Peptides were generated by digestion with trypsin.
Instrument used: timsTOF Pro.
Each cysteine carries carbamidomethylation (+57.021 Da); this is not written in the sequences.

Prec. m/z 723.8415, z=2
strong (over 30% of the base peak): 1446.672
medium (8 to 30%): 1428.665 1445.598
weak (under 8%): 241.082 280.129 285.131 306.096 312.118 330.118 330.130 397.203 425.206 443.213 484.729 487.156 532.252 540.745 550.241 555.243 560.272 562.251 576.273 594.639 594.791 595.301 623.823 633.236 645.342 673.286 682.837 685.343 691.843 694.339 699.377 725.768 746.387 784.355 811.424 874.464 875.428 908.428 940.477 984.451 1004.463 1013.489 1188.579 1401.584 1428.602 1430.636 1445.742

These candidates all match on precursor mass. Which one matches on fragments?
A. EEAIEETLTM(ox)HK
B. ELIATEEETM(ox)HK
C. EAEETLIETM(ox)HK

Candidate A. b and y ions that find a matching peak: 9 for A, 1 for B and 2 for C.

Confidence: 99%
Assignments:
  532.252 y4
  645.342 y5 +L
  746.387 y6 +T
  875.428 y7 +E
  1004.463 y8 +E
  1188.579 y10 +AI
  594.791 y10++
  330.130 b3 +EEA
  443.213 b4 +I
  811.424 y7-CH4SO
  940.477 y8-CH4SO
  241.082 b2-H2O
  312.118 b3-H2O
  425.206 b4-H2O
  691.843 precursor-CH4SO++
  1446.672 precursor